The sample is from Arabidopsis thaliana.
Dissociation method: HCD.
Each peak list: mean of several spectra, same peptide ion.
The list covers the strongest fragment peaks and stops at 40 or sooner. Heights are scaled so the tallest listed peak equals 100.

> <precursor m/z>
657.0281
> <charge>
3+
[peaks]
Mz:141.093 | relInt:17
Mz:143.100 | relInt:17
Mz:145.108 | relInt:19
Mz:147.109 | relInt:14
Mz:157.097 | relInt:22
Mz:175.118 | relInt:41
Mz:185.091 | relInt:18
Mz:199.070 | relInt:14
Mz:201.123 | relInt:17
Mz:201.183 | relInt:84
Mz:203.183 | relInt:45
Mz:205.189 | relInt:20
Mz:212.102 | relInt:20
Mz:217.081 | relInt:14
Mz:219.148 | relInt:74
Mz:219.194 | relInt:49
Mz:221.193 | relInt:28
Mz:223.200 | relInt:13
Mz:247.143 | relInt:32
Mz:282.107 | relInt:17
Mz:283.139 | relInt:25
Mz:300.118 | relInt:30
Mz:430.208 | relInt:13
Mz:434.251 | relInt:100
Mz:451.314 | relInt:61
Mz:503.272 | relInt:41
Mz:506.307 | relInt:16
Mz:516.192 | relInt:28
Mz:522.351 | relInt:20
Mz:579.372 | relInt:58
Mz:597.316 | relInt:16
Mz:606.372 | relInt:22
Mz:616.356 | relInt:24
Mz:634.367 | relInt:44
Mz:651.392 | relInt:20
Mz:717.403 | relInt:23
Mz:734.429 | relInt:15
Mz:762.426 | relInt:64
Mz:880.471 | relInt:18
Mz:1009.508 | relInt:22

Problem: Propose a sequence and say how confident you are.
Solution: (itraq8)-ESLQPSDTDLGAK(itraq8) (99%)

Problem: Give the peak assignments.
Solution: 282.107 -> internal-PSD-H2O, 300.118 -> internal-PSD, 434.251 -> b1, 451.314 -> y1, 503.272 -> b2-H2O, 516.192 -> internal-PSDTD, 522.351 -> y2, 579.372 -> y3, 606.372 -> a3, 616.356 -> b3-H2O, 634.367 -> b3, 734.429 -> a4, 762.426 -> b4